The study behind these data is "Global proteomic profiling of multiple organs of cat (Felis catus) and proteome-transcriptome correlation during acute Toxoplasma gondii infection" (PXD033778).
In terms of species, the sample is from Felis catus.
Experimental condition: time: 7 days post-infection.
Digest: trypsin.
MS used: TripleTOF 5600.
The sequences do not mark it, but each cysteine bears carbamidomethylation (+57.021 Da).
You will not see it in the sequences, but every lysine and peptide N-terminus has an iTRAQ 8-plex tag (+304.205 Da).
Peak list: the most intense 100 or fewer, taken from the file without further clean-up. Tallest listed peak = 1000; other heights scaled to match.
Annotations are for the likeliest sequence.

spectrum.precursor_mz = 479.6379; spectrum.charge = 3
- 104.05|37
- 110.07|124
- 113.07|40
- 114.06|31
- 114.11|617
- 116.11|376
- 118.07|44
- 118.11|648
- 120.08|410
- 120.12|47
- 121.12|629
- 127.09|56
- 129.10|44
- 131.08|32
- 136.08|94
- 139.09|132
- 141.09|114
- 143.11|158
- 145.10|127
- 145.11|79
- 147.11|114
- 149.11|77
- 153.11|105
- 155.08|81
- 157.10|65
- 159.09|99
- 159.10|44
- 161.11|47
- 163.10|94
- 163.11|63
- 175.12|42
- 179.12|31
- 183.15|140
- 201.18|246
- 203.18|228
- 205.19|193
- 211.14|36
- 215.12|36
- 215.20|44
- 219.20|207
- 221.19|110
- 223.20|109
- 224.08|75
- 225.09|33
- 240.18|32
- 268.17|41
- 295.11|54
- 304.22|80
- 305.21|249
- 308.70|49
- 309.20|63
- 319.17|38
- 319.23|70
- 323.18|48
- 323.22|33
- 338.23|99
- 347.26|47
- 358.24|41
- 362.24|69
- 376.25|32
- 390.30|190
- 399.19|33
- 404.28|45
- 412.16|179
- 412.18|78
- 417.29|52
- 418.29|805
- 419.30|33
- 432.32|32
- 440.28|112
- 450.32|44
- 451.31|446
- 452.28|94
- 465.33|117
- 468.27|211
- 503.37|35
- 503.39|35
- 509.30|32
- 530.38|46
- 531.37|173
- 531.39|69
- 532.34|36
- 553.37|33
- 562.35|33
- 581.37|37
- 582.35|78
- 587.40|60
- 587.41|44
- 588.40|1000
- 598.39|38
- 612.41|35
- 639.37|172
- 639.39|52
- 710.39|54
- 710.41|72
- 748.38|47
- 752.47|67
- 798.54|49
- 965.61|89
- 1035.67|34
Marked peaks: 451.31 y1; 582.35 y2; 639.39 y3; 752.47 y4; 418.29 b1; 531.37 b2; 588.40 b3; 798.54 b5; 390.30 a1; 503.39 a2; 268.17 internal LGP; 104.05 Imm-M; 305.21 intact tag; 114.11 reporter ion; 116.11 reporter ion; 118.11 reporter ion; 120.12 reporter ion; 121.12 reporter ion
Match: LLGPLGMK
Confidence in the match: high, 99%
PTMs: only the fixed ones | Elemental formula: C52[13C]14H117N15[15N]2O15S | Calculated monoisotopic mass: 1435.9046 Da | Precursor error: -8.9 ppm | Cleavages seen: 7 of 7 | Protein's organism: Felis catus | Residues whose order the peaks leave open: none